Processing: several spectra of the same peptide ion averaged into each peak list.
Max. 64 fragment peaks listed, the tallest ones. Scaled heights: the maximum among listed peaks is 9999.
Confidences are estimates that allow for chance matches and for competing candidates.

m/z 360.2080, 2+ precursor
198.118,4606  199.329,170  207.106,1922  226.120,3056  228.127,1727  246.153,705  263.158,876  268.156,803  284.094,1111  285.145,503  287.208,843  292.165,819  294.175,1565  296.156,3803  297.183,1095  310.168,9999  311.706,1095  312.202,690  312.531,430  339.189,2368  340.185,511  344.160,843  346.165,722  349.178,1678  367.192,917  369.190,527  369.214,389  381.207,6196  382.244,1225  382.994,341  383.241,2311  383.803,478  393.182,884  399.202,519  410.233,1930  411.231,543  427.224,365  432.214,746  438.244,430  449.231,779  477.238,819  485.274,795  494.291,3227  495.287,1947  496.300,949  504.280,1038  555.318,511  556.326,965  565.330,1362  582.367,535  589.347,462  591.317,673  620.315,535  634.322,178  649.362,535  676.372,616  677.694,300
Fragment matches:
310.168 → y2
381.207 → y3
494.291 → y4
226.120 → b3
410.233 → b5
292.165 → y2-H2O
198.118 → a3
382.244 → a5
411.231 → b5 isotope
495.287 → y4 isotope
Peptide: GAPLAYK
Confidence in the match: 90%
Formula: C34H54N8O9
Intensity explained: 44%
Cleavages seen: 3 of 6
Residues the ladder does not order: G1-P3, Y6-K7

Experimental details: The sample was sourced from Zea mays. Ions fragmented via CID.